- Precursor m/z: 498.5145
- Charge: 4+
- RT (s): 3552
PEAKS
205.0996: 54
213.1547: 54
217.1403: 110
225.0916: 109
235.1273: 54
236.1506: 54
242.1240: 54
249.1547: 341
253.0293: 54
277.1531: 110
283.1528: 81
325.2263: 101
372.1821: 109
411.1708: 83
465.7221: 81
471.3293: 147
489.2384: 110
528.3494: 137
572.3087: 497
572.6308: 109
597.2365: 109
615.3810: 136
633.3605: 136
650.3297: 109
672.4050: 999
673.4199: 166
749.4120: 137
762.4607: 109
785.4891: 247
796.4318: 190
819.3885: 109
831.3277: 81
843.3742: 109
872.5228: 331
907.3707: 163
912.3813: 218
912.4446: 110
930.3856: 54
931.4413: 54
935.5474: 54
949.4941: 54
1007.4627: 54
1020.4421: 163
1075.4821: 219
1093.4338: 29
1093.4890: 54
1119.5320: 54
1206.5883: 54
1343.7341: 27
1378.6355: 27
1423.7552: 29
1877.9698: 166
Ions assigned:
471.33: y4
528.35: y5
615.38: y6
672.41: y7
785.49: y8
872.52: y9
1343.73: y13
572.31: y16³⁺
1877.97: y17
277.15: b2
1020.44: b8
1119.53: b9
325.23: internal-PVK
Interpretation: IYFSHWADVSLGSGPVKK, confident, 99%
Chemical formula: C94H139N23O25
Mass error: -1.2 ppm
Measured neutral mass: 1990.029 Da

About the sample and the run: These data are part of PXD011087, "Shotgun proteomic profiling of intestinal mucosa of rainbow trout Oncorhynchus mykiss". The sample under study is from Oncorhynchus mykiss. The sample: material: posterior intestinal mucosa; treatment: mock exposure (sterile tryptic soya broth); time: 3 days post exposure; extract: FASP tryptic digest. Protease used: trypsin. The experiment used TripleTOF 5600 as its mass spectrometer.